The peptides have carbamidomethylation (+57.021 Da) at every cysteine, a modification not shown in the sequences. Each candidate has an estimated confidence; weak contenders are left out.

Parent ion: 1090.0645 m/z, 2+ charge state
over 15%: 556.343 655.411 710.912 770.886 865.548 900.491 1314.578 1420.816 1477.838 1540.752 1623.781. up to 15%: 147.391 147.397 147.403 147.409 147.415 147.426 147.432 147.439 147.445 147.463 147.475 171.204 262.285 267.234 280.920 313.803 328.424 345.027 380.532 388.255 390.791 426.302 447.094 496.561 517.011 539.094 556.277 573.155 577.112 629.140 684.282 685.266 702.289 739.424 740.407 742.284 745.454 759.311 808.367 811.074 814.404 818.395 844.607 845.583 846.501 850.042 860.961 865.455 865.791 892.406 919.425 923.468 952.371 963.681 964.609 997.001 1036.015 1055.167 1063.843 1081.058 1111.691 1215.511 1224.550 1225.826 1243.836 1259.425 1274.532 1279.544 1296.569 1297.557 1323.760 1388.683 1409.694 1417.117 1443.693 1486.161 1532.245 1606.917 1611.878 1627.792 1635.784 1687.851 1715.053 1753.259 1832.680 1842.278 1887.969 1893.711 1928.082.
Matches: {"ELTDNEGPPDFVPIVPALQK": "99%"}
PTMs: none
Formula: C99H155N23O32
Monoisotopic mass: 2178.1208 Da
Precursor mass error: -2.9 ppm
Intensity explained: 51%
Neutral mass: 2178.114 Da
Identified fragments: 388.255 = y3, 556.277 = internal-PPDFV, 556.343 = y5, 655.411 = y6, 684.282 = b6-H2O, 685.266 = b6-NH3, 702.289 = b6, 710.912 = y13++, 739.424 = y14++, 742.284 = b7-NH3, 759.311 = b7, 860.961 = y16++, 865.548 = y8, 964.609 = y9, 1081.058 = precursor-H2O++, 1111.691 = y10, 1215.511 = b11, 1296.569 = b12-H2O, 1297.557 = b12-NH3, 1314.578 = b12, 1323.760 = y12, 1420.816 = y13, 1477.838 = y14, 1623.781 = b15

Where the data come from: Sample details: run type: standard. The technique used to fragment the peptides was HCD. Source: synthetic peptides.